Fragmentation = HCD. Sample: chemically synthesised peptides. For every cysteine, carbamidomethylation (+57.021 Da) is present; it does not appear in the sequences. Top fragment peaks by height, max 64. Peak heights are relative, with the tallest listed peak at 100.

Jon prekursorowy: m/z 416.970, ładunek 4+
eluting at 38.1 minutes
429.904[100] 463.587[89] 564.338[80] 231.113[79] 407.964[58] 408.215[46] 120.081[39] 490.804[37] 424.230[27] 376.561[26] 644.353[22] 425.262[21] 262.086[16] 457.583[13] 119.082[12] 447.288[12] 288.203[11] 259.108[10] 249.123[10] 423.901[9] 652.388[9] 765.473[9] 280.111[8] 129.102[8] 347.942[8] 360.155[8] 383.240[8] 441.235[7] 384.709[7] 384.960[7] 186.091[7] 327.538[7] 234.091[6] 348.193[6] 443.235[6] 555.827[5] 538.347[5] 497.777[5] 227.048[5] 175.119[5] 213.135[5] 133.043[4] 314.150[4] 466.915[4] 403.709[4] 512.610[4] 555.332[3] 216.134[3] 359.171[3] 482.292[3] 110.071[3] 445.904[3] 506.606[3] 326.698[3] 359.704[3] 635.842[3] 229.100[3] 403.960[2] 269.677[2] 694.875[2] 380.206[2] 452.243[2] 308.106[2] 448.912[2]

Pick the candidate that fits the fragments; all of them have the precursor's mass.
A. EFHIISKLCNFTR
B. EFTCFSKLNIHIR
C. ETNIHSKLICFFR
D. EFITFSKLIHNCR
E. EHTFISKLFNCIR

The answer is B, EFTCFSKLNIHIR.

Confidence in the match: 99%
Marked peaks:
- immonium H, 110.071
- immonium F, 120.081
- immonium C(cam), 133.043
- y1, 175.119
- y3²⁺, 213.135
- int SK, 216.134
- int TC-CO, 234.091
- a2, 249.123
- b2-H2O, 259.108
- int TC, 262.086
- y4²⁺, 269.677
- int CF-CO, 280.111
- y2, 288.203
- int CF, 308.106
- y5²⁺, 326.698
- y8³⁺, 327.538
- y11⁴⁺, 347.942
- y11⁴⁺ isotope, 348.193
- b3-H2O, 360.155
- y9³⁺, 376.561
- y6²⁺, 383.240
- y12⁴⁺, 384.709
- y12⁴⁺ isotope, 384.960
- y3, 425.262
- y10³⁺, 429.904
- y7²⁺, 447.288
- y11³⁺, 463.587
- y8-NH3²⁺, 482.292
- y8²⁺, 490.804
- y12³⁺, 512.610
- y4, 538.347
- y9-H2O²⁺, 555.332
- y9-NH3²⁺, 555.827
- y9²⁺, 564.338
- y10-NH3²⁺, 635.842
- y10²⁺, 644.353
- y5, 652.388
- y11²⁺, 694.875
- y6, 765.473